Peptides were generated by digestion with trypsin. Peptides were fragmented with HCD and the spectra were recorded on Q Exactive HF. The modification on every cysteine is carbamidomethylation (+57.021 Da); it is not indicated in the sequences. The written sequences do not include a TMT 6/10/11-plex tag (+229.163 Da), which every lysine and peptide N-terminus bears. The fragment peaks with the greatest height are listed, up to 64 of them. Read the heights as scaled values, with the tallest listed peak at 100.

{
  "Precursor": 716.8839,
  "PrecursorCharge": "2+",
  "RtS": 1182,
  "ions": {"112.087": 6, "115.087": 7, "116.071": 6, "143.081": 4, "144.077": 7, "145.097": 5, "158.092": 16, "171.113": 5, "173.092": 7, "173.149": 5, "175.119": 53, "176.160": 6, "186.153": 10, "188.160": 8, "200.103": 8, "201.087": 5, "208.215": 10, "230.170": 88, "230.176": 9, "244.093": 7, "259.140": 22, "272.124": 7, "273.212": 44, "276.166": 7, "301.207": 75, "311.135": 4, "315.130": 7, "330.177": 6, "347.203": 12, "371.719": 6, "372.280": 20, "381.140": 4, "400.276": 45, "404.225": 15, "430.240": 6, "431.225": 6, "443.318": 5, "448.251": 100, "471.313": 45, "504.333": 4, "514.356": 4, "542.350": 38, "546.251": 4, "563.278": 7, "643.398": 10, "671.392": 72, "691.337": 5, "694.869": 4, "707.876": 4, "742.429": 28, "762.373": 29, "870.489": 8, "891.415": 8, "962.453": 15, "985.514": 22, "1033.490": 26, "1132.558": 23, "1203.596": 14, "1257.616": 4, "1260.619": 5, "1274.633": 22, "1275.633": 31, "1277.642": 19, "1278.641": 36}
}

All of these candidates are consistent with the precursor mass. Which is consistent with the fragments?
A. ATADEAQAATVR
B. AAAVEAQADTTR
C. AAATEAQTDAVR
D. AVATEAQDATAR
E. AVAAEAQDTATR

Best fit: E
Matching the b and y ions to the spectrum gives 3 for A, 12 for B, 3 for C, 8 for D and 19 for E.

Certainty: 99%
Peak labels: y4+ at 448.251 | cleaved tag at 230.170 | b1+ at 301.207 | b5+ at 671.392 | y1+ at 175.119 | b3+ at 471.313 | b2+ at 400.276 | a1+ at 273.212 | b4+ at 542.350 | y7+ at 762.373 | b6+ at 742.429 | y10+ at 1033.490 | y11+ at 1132.558 | b8+ at 985.514 | y2-NH3+ at 259.140 | a2+ at 372.280 | y1-NH3+ at 158.092 | y9+ at 962.453 | y3+ at 347.203 | a5+ at 643.398 | int(AQ) at 200.103 | b7+ at 870.489 | y8+ at 891.415 | y2+ at 276.166 | int(TA) at 173.092 | int(AA-CO) at 115.087 | y5+ at 563.278 | int(AQD) at 315.130 | int(QD) at 244.093 | int(AAE) at 272.124 | y4-NH3+ at 431.225 | y4-H2O+ at 430.240 | immonium R-NH3 at 112.087 | y3-NH3+ at 330.177 | int(AE) at 201.087 | int(TA-CO) at 145.097 | a3+ at 443.318 | int(VA) at 171.113 | y6+ at 691.337 | y5-NH3+ at 546.251 | a4+ at 514.356 | prec-H2O++ at 707.876 | int(AA) at 143.081